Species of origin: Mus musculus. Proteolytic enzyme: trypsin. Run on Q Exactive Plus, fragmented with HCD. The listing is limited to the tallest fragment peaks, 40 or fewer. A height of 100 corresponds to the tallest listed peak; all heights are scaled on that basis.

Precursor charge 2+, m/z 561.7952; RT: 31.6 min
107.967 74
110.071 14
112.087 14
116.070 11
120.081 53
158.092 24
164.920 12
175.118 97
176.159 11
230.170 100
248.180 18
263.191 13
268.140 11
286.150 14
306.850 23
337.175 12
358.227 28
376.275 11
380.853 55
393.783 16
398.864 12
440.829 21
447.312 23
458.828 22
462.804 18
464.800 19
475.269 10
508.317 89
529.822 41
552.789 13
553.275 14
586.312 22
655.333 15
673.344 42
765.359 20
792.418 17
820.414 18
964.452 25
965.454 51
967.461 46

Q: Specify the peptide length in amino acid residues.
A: Residues: 7.

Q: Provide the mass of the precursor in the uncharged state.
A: The calculation (m/z − 1.00728) × 2 returns 1121.576 Da.

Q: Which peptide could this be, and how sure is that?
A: (tmt)-QNNSFQR (high)

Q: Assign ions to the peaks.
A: 112.087 -> immonium R-NH3; 120.081 -> immonium F; 158.092 -> y1-NH3+; 175.118 -> y1+; 230.170 -> tag ion; 286.150 -> y2-NH3+; 358.227 -> b1+; 552.789 -> parent-H2O++; 553.275 -> parent-NH3++; 586.312 -> b3+; 655.333 -> b4-H2O+; 673.344 -> b4+; 765.359 -> y6+; 792.418 -> a5+; 820.414 -> b5+